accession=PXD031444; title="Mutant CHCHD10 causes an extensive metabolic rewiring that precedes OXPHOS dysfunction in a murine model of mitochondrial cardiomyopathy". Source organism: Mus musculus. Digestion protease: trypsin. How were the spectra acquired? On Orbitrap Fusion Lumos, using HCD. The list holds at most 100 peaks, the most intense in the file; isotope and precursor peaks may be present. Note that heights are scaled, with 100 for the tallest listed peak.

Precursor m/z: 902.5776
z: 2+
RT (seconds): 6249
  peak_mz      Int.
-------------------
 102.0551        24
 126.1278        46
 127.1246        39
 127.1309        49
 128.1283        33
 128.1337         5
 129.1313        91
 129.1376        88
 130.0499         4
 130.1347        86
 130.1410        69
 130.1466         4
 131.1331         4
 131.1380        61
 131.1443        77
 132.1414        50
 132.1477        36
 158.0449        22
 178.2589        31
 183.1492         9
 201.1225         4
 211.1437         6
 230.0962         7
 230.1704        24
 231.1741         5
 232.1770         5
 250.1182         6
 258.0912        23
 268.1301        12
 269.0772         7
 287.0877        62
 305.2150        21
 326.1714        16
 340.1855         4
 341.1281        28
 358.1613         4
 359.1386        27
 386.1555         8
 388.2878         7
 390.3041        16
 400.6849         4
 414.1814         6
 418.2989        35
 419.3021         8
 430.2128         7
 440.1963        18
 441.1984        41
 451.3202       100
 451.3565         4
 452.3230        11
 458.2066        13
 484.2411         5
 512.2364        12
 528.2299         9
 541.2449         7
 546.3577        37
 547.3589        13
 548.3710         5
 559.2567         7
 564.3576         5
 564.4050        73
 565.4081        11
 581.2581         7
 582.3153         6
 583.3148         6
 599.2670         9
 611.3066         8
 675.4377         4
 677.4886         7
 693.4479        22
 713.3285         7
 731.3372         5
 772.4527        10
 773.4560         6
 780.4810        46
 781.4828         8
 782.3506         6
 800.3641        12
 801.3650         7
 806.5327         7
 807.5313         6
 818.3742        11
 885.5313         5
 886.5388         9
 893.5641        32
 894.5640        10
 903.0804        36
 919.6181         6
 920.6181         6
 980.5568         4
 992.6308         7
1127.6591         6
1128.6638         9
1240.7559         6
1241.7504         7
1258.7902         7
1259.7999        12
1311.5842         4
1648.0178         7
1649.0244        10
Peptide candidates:
1. [TMTpro]-IQPEILELIK[TMTpro] (confidence 99%)
Modified residues: a TMTpro tag on the N-terminus and a TMTpro tag on K10; Molecular formula: C72[13C]14H148N14[15N]4O22; Calculated mass: 1803.1367 Da; Matched intensity: 62%; Backbone bonds with an ion: 8 of 9; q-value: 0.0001; Precursor neutral mass: 1803.141 Da; Residues whose order the peaks leave open: P3-E4
Peak assignments: 102.06 (imm E) | 126.13 (tag reporter) | 127.12 (tag reporter) | 127.13 (tag reporter) | 128.13 (tag reporter) | 128.13 (tag reporter) | 129.13 (tag reporter) | 129.14 (tag reporter) | 130.13 (tag reporter) | 130.14 (tag reporter) | 130.15 (tag reporter) | 131.13 (tag reporter) | 131.14 (tag reporter) | 131.14 (tag reporter) | 132.14 (tag reporter) | 132.15 (tag reporter) | 305.22 (cleaved tag) | 340.19 (int PEI) | 390.30 (a1) | 418.30 (b1) | 419.30 (b1 M+1) | 451.32 (y1) | 452.32 (y1 M+1) | 546.36 (b2) | 547.36 (b2 M+1) | 564.41 (y2) | 565.41 (y2 M+1) | 582.32 (int PEILE) | 677.49 (y3) | 772.45 (b4) | 773.46 (b4 M+1) | 806.53 (y4) | 807.53 (y4 M+1) | 885.53 (b5) | 893.56 (prec-18^2+) | 919.62 (y5) | 920.62 (y5 M+1) | 1127.66 (b7) | 1240.76 (b8) | 1241.75 (b8 M+1) | 1258.79 (y8)